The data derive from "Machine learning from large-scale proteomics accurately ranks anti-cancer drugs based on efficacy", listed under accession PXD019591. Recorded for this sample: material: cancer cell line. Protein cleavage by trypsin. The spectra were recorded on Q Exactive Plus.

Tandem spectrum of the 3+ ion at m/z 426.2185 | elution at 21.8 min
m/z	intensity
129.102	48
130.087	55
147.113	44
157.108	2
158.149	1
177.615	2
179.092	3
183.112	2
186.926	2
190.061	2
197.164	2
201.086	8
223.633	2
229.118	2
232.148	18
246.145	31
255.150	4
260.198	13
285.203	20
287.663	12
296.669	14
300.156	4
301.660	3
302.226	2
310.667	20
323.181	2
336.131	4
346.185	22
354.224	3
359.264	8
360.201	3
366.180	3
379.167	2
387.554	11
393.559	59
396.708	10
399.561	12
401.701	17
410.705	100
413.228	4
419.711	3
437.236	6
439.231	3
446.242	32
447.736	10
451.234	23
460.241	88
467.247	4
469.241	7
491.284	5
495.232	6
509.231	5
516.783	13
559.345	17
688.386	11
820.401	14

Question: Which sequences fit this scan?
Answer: RKS[Phospho]HEAEVLK (0.99)

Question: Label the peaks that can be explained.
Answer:
129.102,y1-H2O
130.087,y1-NH3
147.113,y1
177.615,b3-H3PO4++
201.086,internal EA
229.118,internal EV
246.145,b4-H3PO4++
260.198,y2
285.203,b2
300.156,internal AEV
310.667,b5-H3PO4++
346.185,b6-H3PO4++
354.224,b3-H3PO4
359.264,y3
393.559,parent-H3PO4+++
410.705,b7-H3PO4++
413.228,y7++
447.736,y8-H3PO4++
460.241,b8-H3PO4++
491.284,b4-H3PO4
509.231,b8++
516.783,b9-H3PO4++
559.345,y5
688.386,y6
820.401,b7-H3PO4

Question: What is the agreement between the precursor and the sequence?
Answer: Referenced to the computed m/z of 426.2185, the error is 0.0 ppm.

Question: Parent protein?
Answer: Stathmin (STMN1, P16949), residues 61 to 70.